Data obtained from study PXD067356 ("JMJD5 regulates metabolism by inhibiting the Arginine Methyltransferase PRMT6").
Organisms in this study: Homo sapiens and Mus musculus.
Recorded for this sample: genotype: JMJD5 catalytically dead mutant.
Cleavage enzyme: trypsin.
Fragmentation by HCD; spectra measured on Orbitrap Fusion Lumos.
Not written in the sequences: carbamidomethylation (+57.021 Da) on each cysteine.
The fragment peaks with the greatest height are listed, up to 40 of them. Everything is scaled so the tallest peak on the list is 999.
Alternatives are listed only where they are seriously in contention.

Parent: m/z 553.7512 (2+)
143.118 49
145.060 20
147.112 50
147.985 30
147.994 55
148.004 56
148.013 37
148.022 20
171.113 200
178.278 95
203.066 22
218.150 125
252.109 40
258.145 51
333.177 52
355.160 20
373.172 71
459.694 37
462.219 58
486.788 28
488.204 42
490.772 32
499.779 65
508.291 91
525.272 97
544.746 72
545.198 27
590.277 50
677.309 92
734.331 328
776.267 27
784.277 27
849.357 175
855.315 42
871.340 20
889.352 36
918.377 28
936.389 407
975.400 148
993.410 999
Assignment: IGSDGSQEDAK [99%]
Mods: none
Chemical formula: C43H71N13O21
Bonds covered: 10 of 10
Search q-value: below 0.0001
Protein match: Zinc finger protein 711 (ZNF711, Q9Y462)
Annotated peaks:
993.410: y10
936.389: y9
734.331: y7
171.113: b2
849.357: y8
975.400: y10-H2O
218.150: y2
677.309: y6
544.746: precursor-H2O++
373.172: b4
462.219: y4
333.177: y3
258.145: b3
590.277: y5
147.112: y1
143.118: a2
488.204: y10-H2O++
459.694: y9-H2O++
889.352: b9
918.377: y9-H2O
203.066: int. SD
355.160: b4-H2O
145.060: int. GS
871.340: b9-H2O